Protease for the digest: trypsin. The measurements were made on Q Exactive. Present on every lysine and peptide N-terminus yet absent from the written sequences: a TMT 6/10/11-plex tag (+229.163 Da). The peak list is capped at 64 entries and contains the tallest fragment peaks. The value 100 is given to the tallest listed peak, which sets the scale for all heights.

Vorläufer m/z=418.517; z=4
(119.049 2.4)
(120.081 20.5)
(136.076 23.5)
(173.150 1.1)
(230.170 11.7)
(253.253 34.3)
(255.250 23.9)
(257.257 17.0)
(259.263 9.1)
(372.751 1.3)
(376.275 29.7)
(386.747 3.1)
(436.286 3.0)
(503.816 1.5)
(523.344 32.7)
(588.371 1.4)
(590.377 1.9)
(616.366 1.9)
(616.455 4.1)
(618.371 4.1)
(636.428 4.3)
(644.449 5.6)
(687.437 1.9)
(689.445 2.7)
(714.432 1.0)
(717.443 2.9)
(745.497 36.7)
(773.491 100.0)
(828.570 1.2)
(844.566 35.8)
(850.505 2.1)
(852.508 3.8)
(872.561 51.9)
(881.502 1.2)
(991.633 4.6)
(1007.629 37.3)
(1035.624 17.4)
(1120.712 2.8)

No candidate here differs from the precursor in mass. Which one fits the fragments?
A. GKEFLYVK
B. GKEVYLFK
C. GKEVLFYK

The answer is B. b and y ions matched: 3 for A, 7 for B and 4 for C.

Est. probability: 99%
Ion assignments: 120.081 [immonium F], 136.076 [immonium Y], 230.170 [tag ion], 376.275 [y1], 523.344 [y2], 616.455 [a2], 636.428 [y3], 644.449 [b2], 745.497 [a3], 773.491 [b3], 844.566 [a4], 872.561 [b4], 1007.629 [a5], 1035.624 [b5]